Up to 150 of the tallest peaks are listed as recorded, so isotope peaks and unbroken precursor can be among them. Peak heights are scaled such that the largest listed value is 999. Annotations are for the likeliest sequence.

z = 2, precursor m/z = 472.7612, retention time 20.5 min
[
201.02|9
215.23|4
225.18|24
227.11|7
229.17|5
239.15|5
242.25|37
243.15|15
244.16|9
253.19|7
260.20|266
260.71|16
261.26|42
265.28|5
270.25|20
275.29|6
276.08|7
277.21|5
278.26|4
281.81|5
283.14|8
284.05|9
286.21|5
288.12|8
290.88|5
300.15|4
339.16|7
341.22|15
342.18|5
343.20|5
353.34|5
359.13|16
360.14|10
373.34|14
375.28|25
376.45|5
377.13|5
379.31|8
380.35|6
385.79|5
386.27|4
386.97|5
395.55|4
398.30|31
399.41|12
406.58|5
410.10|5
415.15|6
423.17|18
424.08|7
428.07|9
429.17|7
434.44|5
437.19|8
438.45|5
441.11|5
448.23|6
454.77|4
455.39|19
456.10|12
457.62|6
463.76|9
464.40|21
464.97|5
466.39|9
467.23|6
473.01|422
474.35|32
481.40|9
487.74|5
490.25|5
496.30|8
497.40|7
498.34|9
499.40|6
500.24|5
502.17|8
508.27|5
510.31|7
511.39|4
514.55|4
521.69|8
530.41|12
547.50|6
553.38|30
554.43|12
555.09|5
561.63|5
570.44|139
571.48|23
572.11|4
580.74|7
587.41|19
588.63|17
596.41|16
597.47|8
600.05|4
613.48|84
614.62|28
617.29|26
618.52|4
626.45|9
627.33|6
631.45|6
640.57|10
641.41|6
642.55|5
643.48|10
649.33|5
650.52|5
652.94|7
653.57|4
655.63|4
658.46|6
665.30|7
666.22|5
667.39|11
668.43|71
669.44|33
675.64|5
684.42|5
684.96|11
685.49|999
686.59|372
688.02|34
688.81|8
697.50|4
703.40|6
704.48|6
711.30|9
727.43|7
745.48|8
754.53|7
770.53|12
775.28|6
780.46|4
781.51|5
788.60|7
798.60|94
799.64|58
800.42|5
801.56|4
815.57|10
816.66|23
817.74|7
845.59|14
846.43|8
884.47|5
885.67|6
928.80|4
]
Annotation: 260.20 y2 +IK | 375.28 y3 +D | 270.25 b2 +RL | 398.30 b3 +Q | 570.44 b5 +GD | 685.49 b6 +D | 798.60 b7 +I | 553.38 b5-NH3 | 668.43 b6-NH3 | 376.45 y3 isotope | 399.41 b3 isotope | 554.43 b5-NH3 isotope | 571.48 b5 isotope | 669.44 b6-NH3 isotope | 686.59 b6 isotope | 799.64 b7 isotope
Matches: {"RLQGDDIK": "confident, 99%"}
Mods: none
Theoretical neutral mass: 943.5087 Da
Matched intensity: 57%
Bond coverage: 5 of 7
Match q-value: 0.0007
Neutral mass: 943.508 Da

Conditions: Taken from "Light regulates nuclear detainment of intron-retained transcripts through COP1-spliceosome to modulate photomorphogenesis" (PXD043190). Organism: Arabidopsis thaliana. The study asks how light and the E3 ligase COP1 control intron retention and nuclear detainment of intron-retained transcripts through the spliceosome during Arabidopsis seedling photomorphogenesis. For this proteomics part, tagged dominant cop1-6 suppressor proteins (DCS1–DCS6) were immunoprecipitated from overexpression lines, and co-purified proteins were identified to define the DCS interactomes and their links to the spliceosome. Sample conditions: genotype: DCS4 overexpression (Flag tag); treatment: immunoprecipitation bait DCS4 (Flag tag). Peptides were produced with trypsin as the protease. The instrument was Orbitrap Fusion, and the fragmentation method was HCD. Fragment m/z values are accurate only to about 0.5.